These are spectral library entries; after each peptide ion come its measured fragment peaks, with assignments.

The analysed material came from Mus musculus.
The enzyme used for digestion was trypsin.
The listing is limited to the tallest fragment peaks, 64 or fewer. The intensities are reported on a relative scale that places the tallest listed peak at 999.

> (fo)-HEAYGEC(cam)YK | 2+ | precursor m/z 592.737
101.072 105
110.071 999 Imm-H
120.081 258
129.102 630 y1-H2O
130.086 327 y1-NH3
133.043 216 Imm-C(cam)
136.076 553 Imm-Y
138.067 132 a1
147.113 611 y1
166.061 989 b1
175.119 405
183.113 137
234.145 240
242.150 142
249.098 129
267.108 336 a2
272.071 101
277.094 141 b2-H2O
285.009 184
295.103 903 b2
299.173 128
305.162 150
310.175 229 y2
312.120 107
320.135 104
321.178 375
333.157 103
338.147 104 a3
347.102 116 int. GEC(cam)
348.131 107 b3-H2O
351.203 243
355.069 308
364.161 197
366.140 537 b3
470.203 313 y3
479.264 86
491.283 97
501.213 135
529.208 101 b4
544.364 92
574.300 99
575.273 165
576.247 115
578.743 225
583.721 220
583.815 674
586.233 97
633.331 207
656.271 372 y5
673.403 119
715.269 91 b6
716.304 103
733.330 108
744.431 166
746.416 173
804.407 179
818.417 84
819.329 406 y6
846.416 83
857.293 100 b7-H2O
890.370 579 y7
891.389 81
940.440 83
1019.412 260 y8
Match probability: 90%